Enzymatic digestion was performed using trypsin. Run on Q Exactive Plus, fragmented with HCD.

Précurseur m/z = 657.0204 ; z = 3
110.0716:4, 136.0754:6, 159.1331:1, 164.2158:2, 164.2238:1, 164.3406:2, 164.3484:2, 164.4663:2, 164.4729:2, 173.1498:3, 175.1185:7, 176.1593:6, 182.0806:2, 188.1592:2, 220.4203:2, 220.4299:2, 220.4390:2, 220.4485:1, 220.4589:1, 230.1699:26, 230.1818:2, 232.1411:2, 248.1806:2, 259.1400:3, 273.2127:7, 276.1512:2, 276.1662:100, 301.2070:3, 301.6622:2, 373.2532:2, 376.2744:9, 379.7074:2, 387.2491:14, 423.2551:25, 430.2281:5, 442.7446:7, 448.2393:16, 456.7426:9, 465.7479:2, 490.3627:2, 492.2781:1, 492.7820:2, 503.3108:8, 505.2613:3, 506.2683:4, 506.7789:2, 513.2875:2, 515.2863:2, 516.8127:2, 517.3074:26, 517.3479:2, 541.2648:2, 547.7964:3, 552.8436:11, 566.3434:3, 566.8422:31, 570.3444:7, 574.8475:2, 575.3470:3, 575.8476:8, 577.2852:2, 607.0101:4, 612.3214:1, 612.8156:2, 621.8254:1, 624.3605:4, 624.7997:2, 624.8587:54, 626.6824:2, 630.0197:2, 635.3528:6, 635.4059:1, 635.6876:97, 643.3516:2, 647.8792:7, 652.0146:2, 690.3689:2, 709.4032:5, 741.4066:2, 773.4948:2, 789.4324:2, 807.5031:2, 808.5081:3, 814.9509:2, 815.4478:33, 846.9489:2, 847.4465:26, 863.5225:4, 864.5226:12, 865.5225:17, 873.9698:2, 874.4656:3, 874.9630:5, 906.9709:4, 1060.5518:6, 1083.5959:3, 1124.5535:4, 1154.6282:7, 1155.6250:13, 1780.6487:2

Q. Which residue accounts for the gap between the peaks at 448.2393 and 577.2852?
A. Taking the difference yields 129.0459, in agreement with glutamate (E), residue mass 129.0426.

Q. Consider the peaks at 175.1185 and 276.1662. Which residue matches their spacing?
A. With a residue mass of 101.0477, threonine (T) matches the gap of 101.0477.

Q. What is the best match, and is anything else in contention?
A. [TMT6plex]-AM[Oxidation]ELYGVDK[TMT6plex]PDTR [99%]

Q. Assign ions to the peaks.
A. 175.1185 y1; 276.1662 y2; 423.2551 y5^2; 301.2070 b1; 448.2393 b2; 577.2852 b3; 690.3689 b4; 1124.5535 b8; 741.4066 b9^2; 847.4465 b11^2; 259.1400 y2-NH3; 430.2281 b2-H2O; 513.2875 b3-CH4SO; 789.4324 b5-CH4SO; 1060.5518 b8-CH4SO; 273.2127 a1; 635.6876 precursor-CH4SO^3; 570.3444 int DK[TMT6plex]P; 136.0754 imm Y; 230.1699 tag ion

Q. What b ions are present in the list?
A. b1, b2, b3, b4, b8, b9 and b11.

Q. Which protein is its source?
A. Aspartate--tRNA(Asp/Asn) ligase (aspS, A0A6P1ZJT6), residues 306 to 318.

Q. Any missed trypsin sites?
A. Zero missed sites.

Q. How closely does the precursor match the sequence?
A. The mass error is +0.1 ppm, as the calculated m/z is 657.0203.